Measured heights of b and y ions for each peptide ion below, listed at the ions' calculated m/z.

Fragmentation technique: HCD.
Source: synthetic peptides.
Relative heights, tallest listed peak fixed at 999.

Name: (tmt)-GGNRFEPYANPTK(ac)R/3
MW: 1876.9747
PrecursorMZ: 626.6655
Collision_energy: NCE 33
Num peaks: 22
175.119 599 y1
272.166 70 y4++
287.192 40 b1
307.682 210 b4++
344.213 50 b2
345.224 60 y2
381.216 80 b5++
445.738 729 b6++
446.238 999 y7++
458.256 40 b3
494.764 80 y8++
543.325 260 y4
575.796 50 b8++
611.314 90 b9++
614.357 30 b4
657.368 130 y5
668.336 120 b10++
728.405 120 y6
767.386 40 b12++
767.892 210 y12++
891.468 50 y7
988.521 200 y8

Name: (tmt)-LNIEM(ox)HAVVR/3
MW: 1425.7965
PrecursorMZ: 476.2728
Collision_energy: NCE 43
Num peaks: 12
175.119 420 y1
274.187 90 y2
291.180 170 y5++
343.254 320 b1
373.256 260 y3
444.293 619 y4
457.297 999 b2
492.263 10 b6++
570.381 340 b3
581.352 200 y5
699.424 330 b4
846.459 30 b5

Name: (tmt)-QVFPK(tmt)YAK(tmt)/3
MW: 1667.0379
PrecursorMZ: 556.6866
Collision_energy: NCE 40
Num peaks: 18
120.081 120 Imm-F
358.229 999 b1
376.276 360 y1
447.313 320 y2
457.297 709 b2
484.321 40 y4++
529.842 110 b5++
532.847 799 y5++
604.366 579 b3
606.381 440 y6++
610.376 410 y3
611.373 210 b6++
646.892 80 b7++
655.915 360 y7++
967.634 60 y4
1064.687 350 y5
1211.755 80 y6
1310.824 40 y7

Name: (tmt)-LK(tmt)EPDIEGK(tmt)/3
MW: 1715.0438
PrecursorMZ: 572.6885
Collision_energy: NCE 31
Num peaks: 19
343.254 40 b1
350.760 30 b2++
376.276 20 y1
415.281 360 b3++
433.297 130 y2
444.255 20 y6++
463.807 20 b4++
521.321 999 b5++
562.340 120 y3
577.863 80 b6++
642.384 110 b7++
670.895 10 b8++
675.424 410 y4
687.406 80 y8++
790.451 20 y5
829.555 30 b3
887.504 190 y6
1016.546 20 y7
1041.635 20 b5

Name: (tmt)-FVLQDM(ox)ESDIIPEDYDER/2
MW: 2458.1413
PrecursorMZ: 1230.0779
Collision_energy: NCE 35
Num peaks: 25
175.119 250 y1
304.162 999 y2
377.239 559 b1
419.188 50 y3
476.307 619 b2
582.252 549 y4
589.391 390 b3
697.279 150 y5
717.450 260 b4
826.321 20 y6
832.477 569 b5
923.374 839 y7
979.512 40 b6
1036.458 150 y8
1108.555 30 b7
1149.542 410 y9
1195.587 20 b8
1264.569 60 y10
1310.614 190 b9
1351.601 150 y11
1423.698 110 b10
1480.644 60 y12
1536.782 120 b11
1627.679 30 y13
1742.706 20 y14

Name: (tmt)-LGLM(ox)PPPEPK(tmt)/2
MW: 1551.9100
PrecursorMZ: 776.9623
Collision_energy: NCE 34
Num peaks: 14
343.254 220 b1
376.276 60 y1
398.742 130 y5++
400.276 280 b2
447.268 130 y6++
473.328 999 y2
513.360 569 b3
602.371 40 y3
660.395 350 b4
699.424 220 y4
757.448 20 b5
796.477 290 y5
893.529 440 y6
1080.596 30 b8